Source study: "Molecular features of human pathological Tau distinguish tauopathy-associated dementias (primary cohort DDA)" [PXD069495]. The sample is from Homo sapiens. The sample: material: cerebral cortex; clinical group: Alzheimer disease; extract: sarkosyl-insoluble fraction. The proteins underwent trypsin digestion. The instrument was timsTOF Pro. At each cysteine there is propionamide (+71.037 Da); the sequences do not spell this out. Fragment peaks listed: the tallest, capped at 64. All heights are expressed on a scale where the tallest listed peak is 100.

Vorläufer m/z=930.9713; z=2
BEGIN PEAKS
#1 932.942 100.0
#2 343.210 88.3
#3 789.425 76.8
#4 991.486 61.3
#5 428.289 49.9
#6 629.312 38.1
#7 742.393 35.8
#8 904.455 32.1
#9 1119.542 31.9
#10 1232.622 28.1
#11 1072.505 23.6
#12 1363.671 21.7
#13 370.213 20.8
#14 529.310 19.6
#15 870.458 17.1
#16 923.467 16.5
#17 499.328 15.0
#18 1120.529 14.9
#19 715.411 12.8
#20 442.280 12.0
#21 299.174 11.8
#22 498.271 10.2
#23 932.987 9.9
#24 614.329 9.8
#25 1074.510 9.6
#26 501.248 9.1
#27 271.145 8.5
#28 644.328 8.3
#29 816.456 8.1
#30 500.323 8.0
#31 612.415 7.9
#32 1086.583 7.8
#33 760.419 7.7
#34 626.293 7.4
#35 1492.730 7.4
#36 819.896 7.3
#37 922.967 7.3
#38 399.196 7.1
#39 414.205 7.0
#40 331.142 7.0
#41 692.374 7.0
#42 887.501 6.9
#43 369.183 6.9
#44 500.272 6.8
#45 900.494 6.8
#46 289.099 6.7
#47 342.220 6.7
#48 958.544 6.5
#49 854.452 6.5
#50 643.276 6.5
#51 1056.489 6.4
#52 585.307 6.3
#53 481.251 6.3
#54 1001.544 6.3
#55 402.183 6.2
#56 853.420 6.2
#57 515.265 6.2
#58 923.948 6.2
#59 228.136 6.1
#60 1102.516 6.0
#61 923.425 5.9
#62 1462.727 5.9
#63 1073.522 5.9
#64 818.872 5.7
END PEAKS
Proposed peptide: VQAAQMLQSDPYSVPAR
Reliability: confident
Elemental formula: C80H129N23O26S; Explained intensity: 56%; Bond coverage: 13 of 16; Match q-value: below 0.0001; Protein: Vinculin (VCL, P18206); Precursor neutral mass: 1859.928 Da; Specificity: one end was not made by the enzyme
Fragment matches: b2 = 228.136 | b3 = 299.174 | internal-AQM = 331.142 | y3 = 343.210 | b4 = 370.213 | internal-AAQM = 402.183 | y4 = 442.280 | b5 = 498.271 | internal-QMLQ = 501.248 | y5 = 529.310 | b6 = 629.312 | y6 = 692.374 | b7 = 742.393 | y7 = 789.425 | b8-NH3 = 853.420 | b8 = 870.458 | y8 = 904.455 | y9 = 991.486 | b10 = 1072.505 | y10-NH3 = 1102.516 | y10 = 1119.542 | y11 = 1232.622 | y12 = 1363.671